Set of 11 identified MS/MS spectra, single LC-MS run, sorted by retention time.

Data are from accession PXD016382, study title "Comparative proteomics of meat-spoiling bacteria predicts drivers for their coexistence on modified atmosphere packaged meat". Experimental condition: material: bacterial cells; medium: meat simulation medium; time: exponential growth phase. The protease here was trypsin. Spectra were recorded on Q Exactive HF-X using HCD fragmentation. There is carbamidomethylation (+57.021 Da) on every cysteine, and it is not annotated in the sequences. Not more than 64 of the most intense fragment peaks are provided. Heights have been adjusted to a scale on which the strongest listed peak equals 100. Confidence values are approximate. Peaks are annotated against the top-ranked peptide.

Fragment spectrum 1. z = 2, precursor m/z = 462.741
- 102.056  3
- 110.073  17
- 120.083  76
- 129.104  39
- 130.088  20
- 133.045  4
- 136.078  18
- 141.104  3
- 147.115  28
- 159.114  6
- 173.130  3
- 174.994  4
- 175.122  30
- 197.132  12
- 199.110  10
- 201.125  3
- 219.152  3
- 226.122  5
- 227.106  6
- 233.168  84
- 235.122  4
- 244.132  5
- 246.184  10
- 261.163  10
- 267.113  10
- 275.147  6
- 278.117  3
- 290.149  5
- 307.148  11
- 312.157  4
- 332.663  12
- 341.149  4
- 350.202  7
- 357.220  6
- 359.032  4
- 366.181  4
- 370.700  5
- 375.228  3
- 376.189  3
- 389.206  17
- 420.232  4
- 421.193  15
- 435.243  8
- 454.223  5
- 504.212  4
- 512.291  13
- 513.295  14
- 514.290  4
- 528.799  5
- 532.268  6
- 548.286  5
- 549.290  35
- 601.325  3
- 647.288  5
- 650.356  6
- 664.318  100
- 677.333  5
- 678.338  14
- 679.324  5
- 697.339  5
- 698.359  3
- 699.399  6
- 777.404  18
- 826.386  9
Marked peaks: 175.122 is y(1)+ +R; 290.149 is y(2)+ +D; 421.193 is y(3)+ +M; 549.290 is y(4)+ +K; 275.147 is y(4)++; 664.318 is y(5)+ +D; 332.663 is y(5)++; 777.404 is y(6)+ +I; 389.206 is y(6)++; 261.163 is b(2)+ +FI; 376.189 is b(3)+ +D; 532.268 is y(4)-NH3+; 647.288 is y(5)-NH3+; 244.132 is b(4)-NH3++; 233.168 is a(2)+; 454.223 is prec-NH3++; 357.220 is internal-IDK; 120.083 is Imm-F
First choice: FIDKMDR (0.99)

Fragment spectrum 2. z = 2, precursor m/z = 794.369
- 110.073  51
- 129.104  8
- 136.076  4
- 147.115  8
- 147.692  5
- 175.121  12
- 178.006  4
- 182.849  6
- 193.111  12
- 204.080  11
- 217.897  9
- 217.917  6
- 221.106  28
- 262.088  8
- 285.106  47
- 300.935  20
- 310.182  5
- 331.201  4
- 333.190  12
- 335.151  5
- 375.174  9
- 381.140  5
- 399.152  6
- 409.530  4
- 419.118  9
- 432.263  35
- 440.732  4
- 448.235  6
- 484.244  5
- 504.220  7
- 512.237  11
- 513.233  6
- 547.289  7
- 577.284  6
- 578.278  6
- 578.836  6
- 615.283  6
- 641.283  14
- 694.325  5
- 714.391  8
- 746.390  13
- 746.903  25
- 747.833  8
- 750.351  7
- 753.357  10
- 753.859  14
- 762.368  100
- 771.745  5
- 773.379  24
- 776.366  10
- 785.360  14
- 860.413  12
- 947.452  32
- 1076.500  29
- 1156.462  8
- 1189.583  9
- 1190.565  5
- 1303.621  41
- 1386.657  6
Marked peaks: 175.121 is y(1)+ +R; 333.190 is y(3)+ +SA; 432.263 is y(4)+ +V; 547.289 is y(5)+ +D; 773.379 is y(7)+ +PE; 860.413 is y(8)+ +S; 947.452 is y(9)+ +S; 1076.500 is y(10)+ +E; 1189.583 is y(11)+ +L; 1303.621 is y(12)+ +N; 285.106 is b(2)+ +HM(+15.99); 399.152 is b(3)+ +N; 512.237 is b(4)+ +L; 641.283 is b(5)+ +E; 1156.462 is b(10)+; 1386.657 is y(13)-CH4SO+; 221.106 is b(2)-CH4SO+; 335.151 is b(3)-CH4SO+; 381.140 is b(3)-H2O+; 448.235 is b(4)-CH4SO+; 762.368 is prec-CH4SO++; 785.360 is prec-H2O++; 262.088 is internal-M(+15.99)N; 375.174 is internal-M(+15.99)NL; 504.220 is internal-M(+15.99)NLE; 110.073 is Imm-H
First choice: HM(+15.99)NLESSPEDVSAR (0.99)

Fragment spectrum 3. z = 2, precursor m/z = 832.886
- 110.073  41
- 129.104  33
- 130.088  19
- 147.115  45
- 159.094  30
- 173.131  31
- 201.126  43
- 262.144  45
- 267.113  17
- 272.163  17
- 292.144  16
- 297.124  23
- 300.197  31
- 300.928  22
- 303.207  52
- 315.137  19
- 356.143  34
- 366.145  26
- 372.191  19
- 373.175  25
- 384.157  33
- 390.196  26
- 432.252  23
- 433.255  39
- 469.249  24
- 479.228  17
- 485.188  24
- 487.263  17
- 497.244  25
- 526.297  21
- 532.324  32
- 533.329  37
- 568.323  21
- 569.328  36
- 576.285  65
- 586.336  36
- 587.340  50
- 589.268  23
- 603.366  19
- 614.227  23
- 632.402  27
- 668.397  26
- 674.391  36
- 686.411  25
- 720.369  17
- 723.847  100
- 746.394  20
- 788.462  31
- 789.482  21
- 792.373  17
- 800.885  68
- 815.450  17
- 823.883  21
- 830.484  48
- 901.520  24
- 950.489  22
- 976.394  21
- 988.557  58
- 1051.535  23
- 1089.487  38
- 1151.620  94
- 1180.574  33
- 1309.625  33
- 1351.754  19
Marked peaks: 147.115 is y(1)+ +K; 262.144 is y(2)+ +D; 576.285 is y(4)+ +WQ; 746.394 is y(6)+ +GI; 950.489 is y(8)+ +GF; 1051.535 is y(9)+ +T; 1180.574 is y(10)+ +E; 1309.625 is y(11)+ +E; 723.847 is y(12)++ +H; 356.143 is b(3)+ +M(+15.99)AH; 485.188 is b(4)+ +E; 614.227 is b(5)+ +E; 976.394 is b(9)+; 1089.487 is b(10)+ +I; 129.104 is y(1)-H2O+; 130.088 is y(1)-NH3+; 372.191 is y(3)-H2O+; 373.175 is y(3)-NH3+; 292.144 is b(3)-CH4SO+; 800.885 is prec-CH4SO++; 823.883 is prec-H2O++; 110.073 is Imm-H; 159.094 is Imm-W
First choice: M(+15.99)AHEETGFGIWQDK (0.99)
Looks chimeric with: EGQSIYSAGVAGSIAAGK [z=2] - 315.137 is b(3)+; 674.391 is y(8)+; 830.484 is y(10)+; 901.520 is y(11)+; 988.557 is y(12)+; 1151.620 is y(13)+

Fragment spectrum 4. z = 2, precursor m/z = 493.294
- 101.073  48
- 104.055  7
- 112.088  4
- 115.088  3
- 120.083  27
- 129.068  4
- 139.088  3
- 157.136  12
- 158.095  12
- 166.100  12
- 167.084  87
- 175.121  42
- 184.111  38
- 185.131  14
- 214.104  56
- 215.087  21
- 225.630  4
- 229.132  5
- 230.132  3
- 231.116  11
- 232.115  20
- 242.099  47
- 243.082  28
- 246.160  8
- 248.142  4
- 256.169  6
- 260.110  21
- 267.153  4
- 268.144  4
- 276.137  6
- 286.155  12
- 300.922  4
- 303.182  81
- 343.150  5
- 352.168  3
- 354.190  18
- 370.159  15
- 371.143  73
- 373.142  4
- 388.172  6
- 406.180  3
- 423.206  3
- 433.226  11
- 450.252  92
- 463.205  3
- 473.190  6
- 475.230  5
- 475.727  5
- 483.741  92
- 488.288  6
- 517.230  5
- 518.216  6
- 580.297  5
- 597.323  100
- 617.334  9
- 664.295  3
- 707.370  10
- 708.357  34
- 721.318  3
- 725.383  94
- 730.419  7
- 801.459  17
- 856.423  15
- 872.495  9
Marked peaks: 175.121 is y(1)+ +R; 488.288 is y(4)+ +LAE; 617.334 is y(5)+ +E; 730.419 is y(6)+ +L; 801.459 is y(7)+ +A; 872.495 is y(8)+ +A; 185.131 is b(2)+ +IA; 256.169 is b(3)+ +A; 158.095 is y(1)-NH3+; 286.155 is y(2)-H2O+; 157.136 is a(2)+; 112.088 is Imm-R-NH3
First choice: IAALELAER (0.90)
Looks chimeric with: QMQFFGAR [z=2] - 246.160 is y(2)+; 260.110 is b(2)+; 303.182 is y(3)+; 388.172 is b(3)+; 450.252 is y(4)+; 597.323 is y(5)+; 725.383 is y(6)+; 856.423 is y(7)+

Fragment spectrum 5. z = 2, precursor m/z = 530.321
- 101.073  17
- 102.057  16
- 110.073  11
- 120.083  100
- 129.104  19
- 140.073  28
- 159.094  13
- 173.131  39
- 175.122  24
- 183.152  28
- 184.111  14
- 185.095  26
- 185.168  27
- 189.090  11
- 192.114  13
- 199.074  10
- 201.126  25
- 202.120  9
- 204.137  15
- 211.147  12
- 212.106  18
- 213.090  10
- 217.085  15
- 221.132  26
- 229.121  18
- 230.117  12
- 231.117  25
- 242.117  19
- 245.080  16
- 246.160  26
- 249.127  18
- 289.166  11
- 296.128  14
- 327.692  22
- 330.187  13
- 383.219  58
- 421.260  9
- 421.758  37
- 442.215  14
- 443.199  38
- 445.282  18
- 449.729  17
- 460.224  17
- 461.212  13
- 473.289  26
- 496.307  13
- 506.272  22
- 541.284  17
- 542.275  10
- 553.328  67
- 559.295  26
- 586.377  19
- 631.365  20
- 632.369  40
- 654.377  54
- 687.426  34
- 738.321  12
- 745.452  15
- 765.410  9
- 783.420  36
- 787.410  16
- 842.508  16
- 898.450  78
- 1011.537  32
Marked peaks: 175.122 is y(1)+ +R; 289.166 is y(3)+ +GG; 473.289 is y(5)+ +AI; 586.377 is y(6)+ +I; 687.426 is y(7)+ +T; 242.117 is b(3)-H2O+
First choice: GTTLTIAIGGR (0.90)

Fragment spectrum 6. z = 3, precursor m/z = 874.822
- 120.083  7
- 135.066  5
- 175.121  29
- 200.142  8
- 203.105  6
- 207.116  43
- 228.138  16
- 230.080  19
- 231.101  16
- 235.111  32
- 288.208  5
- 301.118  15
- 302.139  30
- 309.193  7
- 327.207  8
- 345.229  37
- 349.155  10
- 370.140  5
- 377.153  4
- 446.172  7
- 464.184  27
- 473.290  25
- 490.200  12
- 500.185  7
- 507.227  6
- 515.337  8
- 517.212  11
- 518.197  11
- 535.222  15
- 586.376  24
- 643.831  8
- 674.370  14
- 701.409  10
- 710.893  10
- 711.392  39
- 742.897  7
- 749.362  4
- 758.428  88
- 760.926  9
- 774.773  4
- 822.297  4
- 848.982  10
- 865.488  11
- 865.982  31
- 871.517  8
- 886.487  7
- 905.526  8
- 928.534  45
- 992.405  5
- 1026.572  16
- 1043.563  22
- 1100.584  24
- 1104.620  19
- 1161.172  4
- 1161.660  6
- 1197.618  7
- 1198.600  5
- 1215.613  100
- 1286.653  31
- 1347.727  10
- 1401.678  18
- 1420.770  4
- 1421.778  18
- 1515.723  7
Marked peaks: 175.121 is y(1)+ +R; 515.337 is y(5)+; 701.409 is y(7)+ +AD; 758.428 is y(8)+ +G; 886.487 is y(10)+ +GA; 1347.727 is y(15)+; 674.370 is y(15)++; 742.897 is y(16)++ +H; 848.982 is y(18)++ +VL; 905.526 is y(19)++ +I; 1026.572 is y(21)++ +NQ; 1104.620 is y(23)++ +GV; 1161.172 is y(24)++ +L; 231.101 is b(2)+ +TE; 302.139 is b(3)+ +A; 203.105 is a(2)+; 228.138 is internal-VGA
First choice: TEALGVNQIVLHPGAHVGAGADVGIAR (0.90)

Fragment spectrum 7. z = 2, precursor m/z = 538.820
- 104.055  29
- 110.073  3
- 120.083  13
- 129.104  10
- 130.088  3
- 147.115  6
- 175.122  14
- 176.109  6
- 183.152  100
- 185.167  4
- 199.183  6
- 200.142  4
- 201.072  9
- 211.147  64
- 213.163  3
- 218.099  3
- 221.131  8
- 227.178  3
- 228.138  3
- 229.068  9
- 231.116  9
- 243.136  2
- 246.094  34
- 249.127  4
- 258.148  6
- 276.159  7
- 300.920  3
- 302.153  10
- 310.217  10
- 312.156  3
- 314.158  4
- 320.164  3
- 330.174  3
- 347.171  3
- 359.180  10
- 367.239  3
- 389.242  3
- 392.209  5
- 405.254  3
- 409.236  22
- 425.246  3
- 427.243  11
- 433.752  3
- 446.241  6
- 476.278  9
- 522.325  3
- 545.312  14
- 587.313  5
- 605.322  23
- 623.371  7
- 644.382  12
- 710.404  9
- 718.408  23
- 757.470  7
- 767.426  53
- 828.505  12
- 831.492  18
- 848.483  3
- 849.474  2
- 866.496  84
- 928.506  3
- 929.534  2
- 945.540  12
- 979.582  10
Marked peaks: 175.122 is y(1)+ +R; 347.171 is y(3)+ +GD; 446.241 is y(4)+ +V; 545.312 is y(5)+ +V; 644.382 is y(6)+ +V; 757.470 is y(7)+ +L; 828.505 is y(8)+ +A; 249.127 is b(2)+ +FT; 320.164 is b(3)+ +A; 231.116 is b(2)-H2O+; 302.153 is b(3)-H2O+; 221.131 is a(2)+; 120.083 is Imm-F
First choice: FTALVVVGDR (0.90)
Looks chimeric with: MNLIESIEK [z=2] - 147.115 is y(1)+; 246.094 is b(2)+; 276.159 is y(2)+; 359.180 is b(3)+; 389.242 is y(3)+; 476.278 is y(4)+; 605.322 is y(5)+; 718.408 is y(6)+; 831.492 is y(7)+; 945.540 is y(8)+

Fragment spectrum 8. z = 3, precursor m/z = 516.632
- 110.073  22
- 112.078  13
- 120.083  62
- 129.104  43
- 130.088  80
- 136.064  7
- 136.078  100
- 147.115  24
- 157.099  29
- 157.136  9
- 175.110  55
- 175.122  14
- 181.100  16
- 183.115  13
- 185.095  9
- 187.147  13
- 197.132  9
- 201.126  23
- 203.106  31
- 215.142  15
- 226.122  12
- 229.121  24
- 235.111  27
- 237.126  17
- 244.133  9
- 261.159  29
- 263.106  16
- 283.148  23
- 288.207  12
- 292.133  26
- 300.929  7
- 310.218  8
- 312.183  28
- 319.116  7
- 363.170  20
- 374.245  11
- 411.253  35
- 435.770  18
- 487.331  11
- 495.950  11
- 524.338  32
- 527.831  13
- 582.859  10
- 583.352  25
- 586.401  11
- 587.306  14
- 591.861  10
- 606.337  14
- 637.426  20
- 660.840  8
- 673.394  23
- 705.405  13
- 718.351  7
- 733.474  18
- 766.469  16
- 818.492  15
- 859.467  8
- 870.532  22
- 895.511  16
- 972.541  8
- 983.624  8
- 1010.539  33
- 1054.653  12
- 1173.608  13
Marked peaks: 147.115 is y(1)+ +K; 261.159 is y(2)+ +N; 374.245 is y(3)+ +L; 487.331 is y(4)+ +L; 586.401 is y(5)+ +V; 733.474 is y(6)+ +F; 870.532 is y(7)+ +H; 435.770 is y(7)++; 983.624 is y(8)+ +I; 1054.653 is y(9)+ +A; 527.831 is y(9)++; 591.861 is y(10)++ +Q; 673.394 is y(11)++ +Y; 203.106 is b(2)+ +TT; 129.104 is y(1)-H2O+; 130.088 is y(1)-NH3+; 244.133 is y(2)-NH3+; 583.352 is y(10)-NH3++; 185.095 is b(2)-H2O+; 175.110 is a(2)+; 292.133 is internal-YQ; 363.170 is internal-YQA; 110.073 is Imm-H; 120.083 is Imm-F; 136.078 is Imm-Y
First choice: TTYQAIHFVLLNK (0.99)
Looks chimeric with: IDFYDEELLVHR [z=3] - 175.122 is y(1)+; 229.121 is b(2)+; 312.183 is y(2)+; 411.253 is y(3)+; 524.338 is y(4)+; 637.426 is y(5)+; 766.469 is y(6)+; 895.511 is y(7)+; 1010.539 is y(8)+; 1173.608 is y(9)+

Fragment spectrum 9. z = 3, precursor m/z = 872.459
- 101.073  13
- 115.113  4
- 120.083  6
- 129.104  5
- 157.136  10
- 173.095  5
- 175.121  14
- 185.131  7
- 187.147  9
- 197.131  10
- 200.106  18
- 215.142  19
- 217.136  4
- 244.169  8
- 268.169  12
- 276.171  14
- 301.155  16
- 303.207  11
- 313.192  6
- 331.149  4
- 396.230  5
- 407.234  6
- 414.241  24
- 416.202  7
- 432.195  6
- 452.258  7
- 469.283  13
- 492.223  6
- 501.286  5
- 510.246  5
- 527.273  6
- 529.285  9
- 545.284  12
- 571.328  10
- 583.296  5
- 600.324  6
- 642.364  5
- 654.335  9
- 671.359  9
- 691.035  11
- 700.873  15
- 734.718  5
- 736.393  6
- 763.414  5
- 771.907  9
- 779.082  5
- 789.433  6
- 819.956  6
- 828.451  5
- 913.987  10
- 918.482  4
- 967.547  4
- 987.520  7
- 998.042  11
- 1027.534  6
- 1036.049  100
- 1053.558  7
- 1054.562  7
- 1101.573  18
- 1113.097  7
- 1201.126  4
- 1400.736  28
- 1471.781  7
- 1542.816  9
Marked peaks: 175.121 is y(1)+ +R; 571.328 is y(5)+; 642.364 is y(6)+ +A; 789.433 is y(7)+ +F; 918.482 is y(8)+ +E; 1400.736 is y(13)+; 700.873 is y(13)++; 1471.781 is y(14)+ +A; 736.393 is y(14)++; 1542.816 is y(15)+ +A; 771.907 is y(15)++; 828.451 is y(16)++ +I; 913.987 is y(18)++ +GN; 987.520 is y(19)++ +F; 1036.049 is y(20)++ +P; 1101.573 is y(21)++ +M; 1201.126 is y(23)++ +AQ; 215.142 is b(2)+ +LT; 414.241 is b(4)+ +AQ; 545.284 is b(5)+ +M; 1027.534 is y(20)-NH3++; 197.131 is b(2)-H2O+; 268.169 is b(3)-H2O+; 396.230 is b(4)-H2O+; 527.273 is b(5)-H2O+; 187.147 is a(2)+; 157.136 is internal-IA-CO; 173.095 is internal-TA; 185.131 is internal-IA; 200.106 is internal-AQ; 301.155 is internal-TAQ; 331.149 is internal-AQM; 416.202 is internal-PFGN; 432.195 is internal-TAQM; 529.285 is internal-PFGNI; 600.324 is internal-PFGNIA; 101.073 is Imm-Q; 120.083 is Imm-F
First choice: LTAQMPFGNIAAPAGEKEFAPIADR (0.99)

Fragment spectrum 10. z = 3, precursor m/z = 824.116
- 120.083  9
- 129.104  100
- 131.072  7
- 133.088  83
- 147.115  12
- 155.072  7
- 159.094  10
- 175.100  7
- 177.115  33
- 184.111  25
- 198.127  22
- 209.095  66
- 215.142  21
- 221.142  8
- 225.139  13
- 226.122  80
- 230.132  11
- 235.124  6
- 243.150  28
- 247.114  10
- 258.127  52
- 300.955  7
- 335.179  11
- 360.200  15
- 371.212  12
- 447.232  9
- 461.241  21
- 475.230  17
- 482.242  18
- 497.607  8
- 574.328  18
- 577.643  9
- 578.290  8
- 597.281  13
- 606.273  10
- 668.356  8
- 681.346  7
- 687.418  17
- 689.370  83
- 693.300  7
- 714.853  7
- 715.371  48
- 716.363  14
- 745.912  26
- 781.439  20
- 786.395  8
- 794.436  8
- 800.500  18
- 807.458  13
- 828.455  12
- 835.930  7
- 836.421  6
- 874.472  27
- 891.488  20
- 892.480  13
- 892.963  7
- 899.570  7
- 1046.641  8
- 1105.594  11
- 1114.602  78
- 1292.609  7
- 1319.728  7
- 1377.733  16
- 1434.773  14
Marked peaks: 147.115 is y(1)+ +K; 461.241 is y(4)+ +NAE; 574.328 is y(5)+ +I; 687.418 is y(6)+ +I; 800.500 is y(7)+ +I; 899.570 is y(8)+ +V; 1046.641 is y(9)+ +F; 1434.773 is y(13)+; 891.488 is y(16)++ +PHI; 1114.602 is y(20)++; 243.150 is b(2)+ +NK; 689.370 is b(6)+; 786.395 is b(14)++; 835.930 is b(15)++ +V; 129.104 is y(1)-H2O+; 1105.594 is y(20)-H2O++; 225.139 is b(2)-H2O+; 226.122 is b(2)-NH3+; 447.232 is internal-PTFT; 681.346 is internal-PTFTPH; 120.083 is Imm-F
First choice: NKPTFTPHIDTGDFVIIINAEK (0.90)

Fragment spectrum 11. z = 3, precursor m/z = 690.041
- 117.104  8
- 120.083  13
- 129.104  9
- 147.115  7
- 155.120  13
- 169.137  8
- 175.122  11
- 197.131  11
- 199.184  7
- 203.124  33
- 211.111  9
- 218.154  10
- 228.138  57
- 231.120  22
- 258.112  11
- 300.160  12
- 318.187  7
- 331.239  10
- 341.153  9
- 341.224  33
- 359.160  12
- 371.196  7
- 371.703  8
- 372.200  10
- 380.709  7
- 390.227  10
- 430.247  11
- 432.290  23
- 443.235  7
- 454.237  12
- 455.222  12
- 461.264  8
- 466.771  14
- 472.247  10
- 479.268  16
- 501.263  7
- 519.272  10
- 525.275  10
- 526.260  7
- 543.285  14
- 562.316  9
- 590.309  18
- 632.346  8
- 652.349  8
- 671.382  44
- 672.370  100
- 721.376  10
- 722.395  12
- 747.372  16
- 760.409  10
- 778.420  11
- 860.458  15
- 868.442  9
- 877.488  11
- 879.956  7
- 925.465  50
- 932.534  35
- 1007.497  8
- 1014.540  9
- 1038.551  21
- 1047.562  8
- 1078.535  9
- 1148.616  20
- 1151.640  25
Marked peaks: 175.122 is y(1)+ +R; 632.346 is y(5)+; 747.372 is y(6)+ +D; 860.458 is y(7)+ +L; 1007.497 is y(8)+ +M(+15.99); 1078.535 is y(9)+ +A; 479.268 is b(4)+; 778.420 is b(7)+ +PTT; 877.488 is b(8)+ +V; 1014.540 is y(9)-CH4SO+; 760.409 is b(7)-H2O+; 380.709 is b(7)-H2O++; 430.247 is b(8)-H2O++
First choice: HELVPTTVLAM(+15.99)LDEQLSR (0.90)
Looks chimeric with: VMTDPIADFLTR [z=2] - 231.120 is b(2)+; 722.395 is y(6)+; 932.534 is y(8)+; 1047.562 is y(9)+; 1148.616 is y(10)+